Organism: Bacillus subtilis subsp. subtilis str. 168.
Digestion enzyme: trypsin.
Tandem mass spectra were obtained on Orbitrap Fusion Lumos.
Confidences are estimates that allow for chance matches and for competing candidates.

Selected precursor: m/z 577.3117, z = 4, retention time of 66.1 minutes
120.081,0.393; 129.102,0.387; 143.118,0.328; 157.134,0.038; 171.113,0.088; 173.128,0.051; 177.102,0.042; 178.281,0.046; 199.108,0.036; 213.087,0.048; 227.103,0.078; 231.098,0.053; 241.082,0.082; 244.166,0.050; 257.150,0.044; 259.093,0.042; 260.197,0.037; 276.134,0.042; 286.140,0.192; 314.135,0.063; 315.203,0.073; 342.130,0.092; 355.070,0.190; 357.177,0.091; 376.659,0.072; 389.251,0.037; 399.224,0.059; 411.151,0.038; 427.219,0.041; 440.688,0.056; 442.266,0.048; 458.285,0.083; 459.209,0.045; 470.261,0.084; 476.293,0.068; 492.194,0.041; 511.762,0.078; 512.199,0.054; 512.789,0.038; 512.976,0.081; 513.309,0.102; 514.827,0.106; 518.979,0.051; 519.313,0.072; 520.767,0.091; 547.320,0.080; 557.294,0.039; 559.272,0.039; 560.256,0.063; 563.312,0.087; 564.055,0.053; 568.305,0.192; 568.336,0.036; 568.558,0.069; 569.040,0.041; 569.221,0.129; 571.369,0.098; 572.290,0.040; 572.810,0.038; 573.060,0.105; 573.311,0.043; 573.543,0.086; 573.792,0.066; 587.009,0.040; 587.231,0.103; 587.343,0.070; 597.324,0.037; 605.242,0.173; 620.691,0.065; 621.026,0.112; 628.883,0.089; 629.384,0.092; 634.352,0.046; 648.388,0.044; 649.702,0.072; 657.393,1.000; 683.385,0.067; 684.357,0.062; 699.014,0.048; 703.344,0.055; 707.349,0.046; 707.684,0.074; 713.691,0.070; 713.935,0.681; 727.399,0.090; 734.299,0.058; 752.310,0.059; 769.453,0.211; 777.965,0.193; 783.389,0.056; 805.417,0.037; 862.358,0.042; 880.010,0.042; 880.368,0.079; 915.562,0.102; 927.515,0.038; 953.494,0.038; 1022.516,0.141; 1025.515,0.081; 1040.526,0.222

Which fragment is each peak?
* 260.197 = y2 +LK
* 915.562 = y8
* 458.285 = y8++
* 514.827 = y9++ +I
* 571.369 = y10++ +L
* 628.883 = y11++ +D
* 657.393 = y12++ +G
* 713.935 = y13++ +L
* 476.293 = y13+++
* 777.965 = y14++ +Q
* 518.979 = y14+++
* 880.010 = y16++ +GF
* 587.009 = y16+++
* 620.691 = y17+++ +T
* 649.702 = y18+++ +S
* 683.385 = y19+++ +T
* 512.789 = y19++++
* 259.093 = b2 +EE
* 605.242 = b6
* 752.310 = b7 +F
* 880.368 = b8 +Q
* 129.102 = y1-H2O
* 648.388 = y12-H2O++
* 769.453 = y14-NH3++
* 241.082 = b2-H2O
* 342.130 = b3-H2O
* 587.231 = b6-H2O
* 734.299 = b7-H2O
* 862.358 = b8-H2O
* 231.098 = a2
* 572.810 = p-H2O++++
* 573.060 = p-NH3++++
* 143.118 = int. LG-CO
* 171.113 = int. LG
* 276.134 = int. FQ
* 286.140 = int. LGD
* 399.224 = int. LGDL
* 120.081 = imm. F
* 519.313 = y14+++ isotope
* 573.311 = p-NH3++++ isotope
* 587.343 = y16+++ isotope
* 621.026 = y17+++ isotope
* 629.384 = y11++ isotope

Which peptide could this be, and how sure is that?
  EETSTGFQLGDLIGDKLNKLK, near certain